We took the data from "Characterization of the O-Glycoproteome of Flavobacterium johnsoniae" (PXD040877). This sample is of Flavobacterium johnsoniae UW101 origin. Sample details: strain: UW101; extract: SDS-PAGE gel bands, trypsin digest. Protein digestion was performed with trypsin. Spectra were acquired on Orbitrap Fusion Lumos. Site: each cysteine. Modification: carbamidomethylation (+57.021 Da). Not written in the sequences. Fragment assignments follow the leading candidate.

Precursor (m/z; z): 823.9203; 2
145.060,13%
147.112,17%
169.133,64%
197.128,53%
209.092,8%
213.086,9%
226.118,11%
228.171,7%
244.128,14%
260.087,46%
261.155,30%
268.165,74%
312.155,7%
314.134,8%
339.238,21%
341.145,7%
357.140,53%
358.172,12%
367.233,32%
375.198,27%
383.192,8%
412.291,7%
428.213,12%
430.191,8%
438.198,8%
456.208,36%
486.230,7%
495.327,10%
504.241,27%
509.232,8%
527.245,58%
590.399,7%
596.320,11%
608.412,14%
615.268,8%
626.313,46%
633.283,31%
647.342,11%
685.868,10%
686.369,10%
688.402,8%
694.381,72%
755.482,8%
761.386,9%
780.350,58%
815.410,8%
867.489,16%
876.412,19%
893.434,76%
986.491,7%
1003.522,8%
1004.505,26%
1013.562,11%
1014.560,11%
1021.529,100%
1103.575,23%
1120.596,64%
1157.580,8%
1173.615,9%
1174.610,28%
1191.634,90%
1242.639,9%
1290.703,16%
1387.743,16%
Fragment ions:
- y1+ +K, 147.112
- y2+ +N, 261.155
- y3+ +N, 375.198
- y4+ +E, 504.241
- y5+ +E, 633.283
- y6+ +F, 780.350
- y7+ +L, 893.434
- y8+ +K, 1021.529
- y9+ +V, 1120.596
- y10+ +A, 1191.634
- y10++, 596.320
- y11+ +V, 1290.703
- y12+ +P, 1387.743
- y12++, 694.381
- b2+ +SG, 145.060
- b3+ +D, 260.087
- b4+ +P, 357.140
- b5+ +V, 456.208
- b6+ +A, 527.245
- b7+ +V, 626.313
- b9+ +KL, 867.489
- b10+ +F, 1014.560
- y2-NH3+, 244.128
- y3-NH3+, 358.172
- y4-H2O+, 486.230
- y5-H2O+, 615.268
- y7-NH3+, 876.412
- y8-H2O+, 1003.522
- y8-NH3+, 1004.505
- y9-NH3+, 1103.575
- y10-H2O+, 1173.615
- y10-NH3+, 1174.610
- y12-NH3++, 685.868
- b5-H2O+, 438.198
- b6-H2O+, 509.232
- a5+, 428.213
- prec-NH3++, 815.410
- internal PV-CO, 169.133
- internal PV, 197.128
- internal DP, 213.086
- internal VK, 228.171
- internal PVA, 268.165
- internal DPV, 312.155
- internal PVAV, 367.233
- internal DPVA, 383.192
- internal AVKL, 412.291
- internal PVAVK, 495.327
- internal PVAVKL, 608.412
- y12-NH3++ 13C, 686.369
Putative IDs: {"SGDPVAVKLFEENNK": 0.99}
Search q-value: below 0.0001 | Measured neutral mass: 1645.826 Da | Order not fixed by the main ion series: S1-G2